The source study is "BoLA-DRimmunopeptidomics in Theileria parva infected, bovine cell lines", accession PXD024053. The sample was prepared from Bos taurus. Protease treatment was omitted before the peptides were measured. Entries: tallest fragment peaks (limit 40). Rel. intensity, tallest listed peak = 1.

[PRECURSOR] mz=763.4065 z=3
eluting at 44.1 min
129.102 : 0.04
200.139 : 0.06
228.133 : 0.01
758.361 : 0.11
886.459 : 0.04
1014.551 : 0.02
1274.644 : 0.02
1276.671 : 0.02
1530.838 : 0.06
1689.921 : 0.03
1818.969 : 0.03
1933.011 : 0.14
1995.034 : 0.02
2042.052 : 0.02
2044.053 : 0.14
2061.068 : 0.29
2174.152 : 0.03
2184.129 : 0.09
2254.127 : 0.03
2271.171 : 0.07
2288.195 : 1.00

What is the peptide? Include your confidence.
NIQNEWKVYVKKPLDREE, 99%

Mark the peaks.
precursor at 2288.195, y16 at 2061.068, y16-NH3 at 2044.053, y15 at 1933.011, y6 at 758.361, a2 at 200.139, b12 at 1530.838, y7 at 886.459, y14 at 1818.969, y17 at 2174.152, y13 at 1689.921, y8 at 1014.551, b10 at 1274.644, b2 at 228.133

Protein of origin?
FAT atypical cadherin 1 (FAT1, A0A3Q1M5W5), residues 2971 to 2988.

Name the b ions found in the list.
b2, b10 and b12.

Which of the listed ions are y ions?
y6, y7, y8, y13, y14, y15, y16 and y17.

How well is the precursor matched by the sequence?
The calculated m/z is 763.4060, so the error is +0.7 ppm.